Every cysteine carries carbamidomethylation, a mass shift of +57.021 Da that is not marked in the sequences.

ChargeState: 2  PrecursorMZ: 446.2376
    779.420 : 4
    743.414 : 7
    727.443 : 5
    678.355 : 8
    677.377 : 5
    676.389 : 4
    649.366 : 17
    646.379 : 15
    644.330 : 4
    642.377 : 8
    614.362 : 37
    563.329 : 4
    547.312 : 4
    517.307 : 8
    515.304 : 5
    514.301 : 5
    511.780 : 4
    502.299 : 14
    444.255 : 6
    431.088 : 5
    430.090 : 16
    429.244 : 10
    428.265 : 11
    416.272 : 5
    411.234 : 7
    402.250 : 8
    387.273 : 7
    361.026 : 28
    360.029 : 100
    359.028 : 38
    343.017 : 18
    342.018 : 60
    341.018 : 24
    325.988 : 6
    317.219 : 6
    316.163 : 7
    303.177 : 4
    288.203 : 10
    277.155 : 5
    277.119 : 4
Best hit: NQFDVLR
How sure: highly likely, 90%
Chemical formula: C39H62N12O12; Mass error: -0.4 ppm; Matched intensity: 9%; Bonds covered: 4 of 6; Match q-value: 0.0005; Order not shown by the fragments: N1-Q2, L6-R7
Ions assigned:
    779.420 : 4 [?]
    743.414 : 7 [?]
    727.443 : 5 [?]
    678.355 : 8 [?]
    677.377 : 5 [?]
    676.389 : 4 [?]
    649.366 : 17 [y(5)]
    646.379 : 15 [?]
    644.330 : 4 [?]
    642.377 : 8 [?]
    614.362 : 37 [?]
    563.329 : 4 [?]
    547.312 : 4 [?]
    517.307 : 8 [?]
    515.304 : 5 [?]
    514.301 : 5 [?]
    511.780 : 4 [?]
    502.299 : 14 [y(4)]
    444.255 : 6 [?]
    431.088 : 5 [?]
    430.090 : 16 [?]
    429.244 : 10 [?]
    428.265 : 11 [?]
    416.272 : 5 [?]
    411.234 : 7 [?]
    402.250 : 8 [?]
    387.273 : 7 [y(3)]
    361.026 : 28 [?]
    360.029 : 100 [?]
    359.028 : 38 [?]
    343.017 : 18 [?]
    342.018 : 60 [?]
    341.018 : 24 [?]
    325.988 : 6 [?]
    317.219 : 6 [?]
    316.163 : 7 [?]
    303.177 : 4 [?]
    288.203 : 10 [y(2)]
    277.155 : 5 [?]
    277.119 : 4 [?]

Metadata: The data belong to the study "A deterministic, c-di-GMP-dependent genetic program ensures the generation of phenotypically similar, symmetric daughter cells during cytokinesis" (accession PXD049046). Sampled organism(s): Myxococcus xanthus. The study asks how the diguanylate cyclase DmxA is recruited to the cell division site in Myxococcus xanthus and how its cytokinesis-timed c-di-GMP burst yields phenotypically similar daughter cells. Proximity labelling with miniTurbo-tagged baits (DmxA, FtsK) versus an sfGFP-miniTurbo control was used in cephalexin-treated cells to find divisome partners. Recorded for this sample: material: cells; treatment: biotin 100 µM and cephalexin 35 µg/ml; time: 4 h; medium: 1% CTT liquid medium; extract: streptavidin enrichment of biotinylated proteins, on-bead tryptic digest. The proteins were cleaved with trypsin. Data were collected with HCD fragmentation on Orbitrap Exploris 480.